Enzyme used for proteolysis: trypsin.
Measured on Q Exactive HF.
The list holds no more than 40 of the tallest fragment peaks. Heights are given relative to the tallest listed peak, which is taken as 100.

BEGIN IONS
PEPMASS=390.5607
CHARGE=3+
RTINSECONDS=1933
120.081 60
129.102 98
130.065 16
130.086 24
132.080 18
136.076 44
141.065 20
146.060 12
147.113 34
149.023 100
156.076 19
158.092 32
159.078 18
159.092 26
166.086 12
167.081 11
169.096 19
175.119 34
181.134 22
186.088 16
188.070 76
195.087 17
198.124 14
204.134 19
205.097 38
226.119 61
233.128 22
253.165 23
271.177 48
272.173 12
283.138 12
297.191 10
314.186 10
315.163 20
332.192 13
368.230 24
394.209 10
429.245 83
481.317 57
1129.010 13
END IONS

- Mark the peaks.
  y(1)-18 129.102, y(1)-17 130.086, Imm-Y 136.076, y(1) 147.113, y(2) 204.134, b(3)-18 253.165, b(3) 271.177, internal-PQG 283.138, y(3)-17 315.163, y(3) 332.192, b(4) 368.230, y(4) 429.245, b(5) 481.317

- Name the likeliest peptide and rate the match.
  {"KAAPLPYPQGK": "99%"}

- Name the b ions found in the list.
  b3, b4 and b5.

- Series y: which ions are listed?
  y1, y2, y3 and y4.

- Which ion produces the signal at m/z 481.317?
  m/z 481.317 is labelled b(5), which refers to the first 5 residues (KAAPL), charge 1+.

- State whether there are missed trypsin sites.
  The peptide has 1, after K1.